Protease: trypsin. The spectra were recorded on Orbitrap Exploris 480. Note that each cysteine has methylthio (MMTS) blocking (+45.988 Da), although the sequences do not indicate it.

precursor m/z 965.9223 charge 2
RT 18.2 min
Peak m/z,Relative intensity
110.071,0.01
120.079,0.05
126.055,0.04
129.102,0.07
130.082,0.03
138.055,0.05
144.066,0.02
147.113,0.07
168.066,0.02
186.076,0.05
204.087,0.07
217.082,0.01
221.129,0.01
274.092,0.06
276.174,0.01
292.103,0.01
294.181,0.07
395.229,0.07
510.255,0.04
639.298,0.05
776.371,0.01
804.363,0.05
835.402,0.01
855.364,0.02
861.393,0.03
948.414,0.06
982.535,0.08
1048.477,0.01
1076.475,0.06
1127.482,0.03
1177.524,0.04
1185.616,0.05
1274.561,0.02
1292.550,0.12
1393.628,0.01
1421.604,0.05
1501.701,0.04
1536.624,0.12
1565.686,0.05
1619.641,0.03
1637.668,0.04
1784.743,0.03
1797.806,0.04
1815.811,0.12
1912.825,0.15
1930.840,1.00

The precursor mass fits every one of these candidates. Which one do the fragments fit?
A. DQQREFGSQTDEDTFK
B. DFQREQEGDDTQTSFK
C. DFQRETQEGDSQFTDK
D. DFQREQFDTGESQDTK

DQQREFGSQTDEDTFK (A). A count of matched b and y ions gives 19 for A, 7 for B, 5 for C and 5 for D.

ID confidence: confident
Identified fragments:
1930.84 → p
1292.55 → b11
1536.62 → b13
1815.81 → y15
395.23 → y3
147.11 → y1
129.10 → y1-H2O
294.18 → y2
1076.48 → b9
948.41 → b8
639.30 → y5
1421.60 → b12
120.08 → imm F
804.36 → b6
1797.81 → y15-H2O
510.26 → y4
1637.67 → b14
1177.52 → b10
861.39 → b7
1127.48 → y10
1784.74 → b15
1619.64 → b14-H2O
855.36 → y7
1274.56 → y11
1048.48 → a9
776.37 → a6